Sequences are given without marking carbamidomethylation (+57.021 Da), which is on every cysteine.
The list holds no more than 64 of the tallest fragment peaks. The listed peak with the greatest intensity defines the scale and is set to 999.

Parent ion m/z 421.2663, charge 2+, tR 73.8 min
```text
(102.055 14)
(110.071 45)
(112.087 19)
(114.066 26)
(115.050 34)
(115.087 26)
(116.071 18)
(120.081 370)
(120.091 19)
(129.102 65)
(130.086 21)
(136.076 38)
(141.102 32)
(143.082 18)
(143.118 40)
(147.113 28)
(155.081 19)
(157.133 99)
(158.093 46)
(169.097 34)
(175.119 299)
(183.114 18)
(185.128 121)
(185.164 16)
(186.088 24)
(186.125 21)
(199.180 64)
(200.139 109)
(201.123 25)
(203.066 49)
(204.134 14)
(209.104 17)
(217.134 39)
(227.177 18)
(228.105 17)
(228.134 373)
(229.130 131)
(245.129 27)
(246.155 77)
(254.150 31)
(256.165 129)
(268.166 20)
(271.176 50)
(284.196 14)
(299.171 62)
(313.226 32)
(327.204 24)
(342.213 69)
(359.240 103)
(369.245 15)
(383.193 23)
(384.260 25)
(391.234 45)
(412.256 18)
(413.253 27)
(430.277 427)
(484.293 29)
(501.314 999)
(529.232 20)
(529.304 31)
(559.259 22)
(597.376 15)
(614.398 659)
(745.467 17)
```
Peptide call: GGILAAIAR 0.99
Mods: none | Monoisotopic mass: 840.5181 Da | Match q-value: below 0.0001 | Protein match: Signal recognition particle receptor FtsY (ftsY, Q1LRQ9) | Residues: 300-308 | Observed mass: 840.518 Da | Order not shown by the fragments: none
Peak labels:
501.314 → y5
614.398 → y6
430.277 → y4
228.134 → b3
175.119 → y1
229.130 → y2-NH3
256.165 → int(LAA)
185.128 → int(LA)
200.139 → a3
359.240 → y3
157.133 → int(LA-CO)
246.155 → y2
342.213 → y3-NH3
199.180 → int(IL-CO)
158.093 → y1-NH3
115.050 → b2
484.293 → y5-NH3
413.253 → y4-NH3
115.087 → int(AA-CO)
384.260 → a5
327.204 → int(AAIA)
112.087 → immonium R-NH3
412.256 → b5
143.082 → int(AA)
227.177 → int(IL)
597.376 → y6-NH3
284.196 → int(GIL)

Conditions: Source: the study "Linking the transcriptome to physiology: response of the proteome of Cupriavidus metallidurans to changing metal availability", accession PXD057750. Taxonomy: Cupriavidus metallidurans CH34. Sample details: medium: Tris-buffered mineral salt medium with sodium gluconate. Enzyme used for proteolysis: trypsin. Precursors were fragmented using HCD; instrument: Orbitrap Exploris 480.